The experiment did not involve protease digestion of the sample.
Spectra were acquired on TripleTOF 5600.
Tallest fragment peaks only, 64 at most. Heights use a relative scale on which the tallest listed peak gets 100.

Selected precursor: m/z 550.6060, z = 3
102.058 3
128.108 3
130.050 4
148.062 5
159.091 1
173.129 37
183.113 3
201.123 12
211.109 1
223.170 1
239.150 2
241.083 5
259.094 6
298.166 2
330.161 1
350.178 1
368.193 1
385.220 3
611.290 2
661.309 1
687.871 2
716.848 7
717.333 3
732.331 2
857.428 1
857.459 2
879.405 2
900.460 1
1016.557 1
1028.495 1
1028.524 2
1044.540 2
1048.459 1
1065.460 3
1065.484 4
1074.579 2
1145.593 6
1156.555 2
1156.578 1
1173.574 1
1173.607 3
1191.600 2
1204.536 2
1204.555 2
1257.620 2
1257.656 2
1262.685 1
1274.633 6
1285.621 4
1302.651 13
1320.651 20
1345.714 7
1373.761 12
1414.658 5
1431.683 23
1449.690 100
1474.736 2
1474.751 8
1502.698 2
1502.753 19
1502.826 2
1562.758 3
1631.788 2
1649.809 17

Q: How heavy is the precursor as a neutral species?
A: Multiplying (m/z − 1.00728) by 3 gives a neutral mass of 1648.796 Da.

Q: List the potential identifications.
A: SIEVRWFRNGQEE (secure, 99%)

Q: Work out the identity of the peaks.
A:
* 102.058 = imm. E
* 130.050 = y1-H2O
* 148.062 = y1
* 159.091 = imm. W
* 173.129 = a2
* 183.113 = b2-H2O
* 201.123 = b2
* 259.094 = y2-H2O
* 330.161 = b3
* 385.220 = int(EVR)
* 611.290 = y9^2
* 716.848 = y11-NH3^2
* 732.331 = y6
* 879.405 = y7
* 900.460 = b7-H2O
* 1048.459 = y8-NH3
* 1065.484 = y8
* 1074.579 = b8
* 1204.555 = y9-NH3
* 1302.651 = y10-H2O
* 1320.651 = y10
* 1345.714 = a11
* 1373.761 = b11
* 1431.683 = y11-H2O
* 1449.690 = y11
* 1474.751 = a12
* 1502.753 = b12
* 1562.758 = y12
* 1649.809 = p

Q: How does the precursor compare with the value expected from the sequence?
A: Theory gives m/z 550.6059; the error is then +0.2 ppm.